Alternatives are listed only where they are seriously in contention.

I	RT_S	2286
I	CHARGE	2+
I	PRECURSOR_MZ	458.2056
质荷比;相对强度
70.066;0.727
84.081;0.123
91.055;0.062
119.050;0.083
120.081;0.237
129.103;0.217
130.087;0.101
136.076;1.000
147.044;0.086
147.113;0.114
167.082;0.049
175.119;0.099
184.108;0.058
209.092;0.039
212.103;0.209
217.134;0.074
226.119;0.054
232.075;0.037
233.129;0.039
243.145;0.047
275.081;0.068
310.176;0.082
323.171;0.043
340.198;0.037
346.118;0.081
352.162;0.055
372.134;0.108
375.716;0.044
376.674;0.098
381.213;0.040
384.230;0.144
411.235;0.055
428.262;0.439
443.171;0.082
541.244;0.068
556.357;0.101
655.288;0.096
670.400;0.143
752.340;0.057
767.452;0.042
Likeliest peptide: YPNC(+57.02)AYK (confidence 0.99)
Mods: carbamidomethylation on C4
Explained intensity: 64%
From protein: Ribonuclease pancreatic (RNASE1, P61823)
Location: 118-124
Organism: Bos taurus
Observed mass: 914.397 Da
Matched peaks: immonium P 70.066; immonium K-NH3 84.081; y1-H2O 129.103; y1-NH3 130.087; immonium Y 136.076; y1 147.113; int. PN-CO 184.108; int. PN 212.103; int. C(+57.02)A 232.075; a2 233.129; int. NC(+57.02) 275.081; y2 310.176; int. NC(+57.02)A 346.118; int. PNC(+57.02) 372.134; y6++ 376.674; y3 381.213; int. PNC(+57.02)A 443.171; y4 541.244; y5 655.288; y6 752.340

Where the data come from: Taxonomy: Staphylococcus aureus. The sample: strain: SA191REV (sequence type 239); material: cells; medium: LB. Peptides were generated by digestion with trypsin. Run on Q Exactive HF.